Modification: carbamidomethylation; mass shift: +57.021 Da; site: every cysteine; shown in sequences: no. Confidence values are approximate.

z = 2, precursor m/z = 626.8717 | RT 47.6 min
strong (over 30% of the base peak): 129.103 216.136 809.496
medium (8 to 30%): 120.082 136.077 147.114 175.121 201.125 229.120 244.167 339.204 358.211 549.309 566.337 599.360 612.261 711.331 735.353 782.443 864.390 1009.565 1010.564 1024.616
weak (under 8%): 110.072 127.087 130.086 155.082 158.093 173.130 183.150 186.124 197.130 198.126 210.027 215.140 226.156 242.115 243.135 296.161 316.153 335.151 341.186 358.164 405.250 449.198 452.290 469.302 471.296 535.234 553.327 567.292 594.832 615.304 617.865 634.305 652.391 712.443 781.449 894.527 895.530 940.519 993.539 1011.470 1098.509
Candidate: DLSKPIGALNPK, 0.99
Modifications: none
Calculated mass: 1251.7187 Da
Error: +8.1 ppm
Share of listed intensity explained: 65%
Cleavages seen: 9 of 11
Precursor neutral mass: 1251.729 Da
Fragment ions:
m/z 147.114: y1+
m/z 244.167: y2+
m/z 358.211: y3+
m/z 471.296: y4+
m/z 599.360: y6+
m/z 712.443: y7+
m/z 809.496: y8+
m/z 405.250: y8++
m/z 469.302: y9++
m/z 1024.616: y10+
m/z 229.120: b2+
m/z 316.153: b3+
m/z 782.443: b8+
m/z 895.530: b9+
m/z 1009.565: b10+
m/z 129.103: y1-H2O+
m/z 130.086: y1-NH3+
m/z 226.156: y2-H2O+
m/z 341.186: y3-NH3+
m/z 201.125: a2+
m/z 617.865: parent-H2O++
m/z 198.126: SK-H2O internal
m/z 216.136: SK internal
m/z 339.204: PIGA internal
m/z 452.290: PIGAL internal
m/z 566.337: PIGALN internal
m/z 1010.564: b10+ 13C

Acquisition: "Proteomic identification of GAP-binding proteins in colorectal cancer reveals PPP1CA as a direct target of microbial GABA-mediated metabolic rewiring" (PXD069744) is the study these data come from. Source species: Homo sapiens. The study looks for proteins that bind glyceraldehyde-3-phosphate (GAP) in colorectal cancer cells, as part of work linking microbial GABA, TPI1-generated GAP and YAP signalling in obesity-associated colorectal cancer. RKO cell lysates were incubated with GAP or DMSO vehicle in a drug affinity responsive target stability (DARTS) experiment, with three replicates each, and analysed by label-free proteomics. Peptides were produced with trypsin as the protease. Measured on Orbitrap Fusion Lumos (HCD).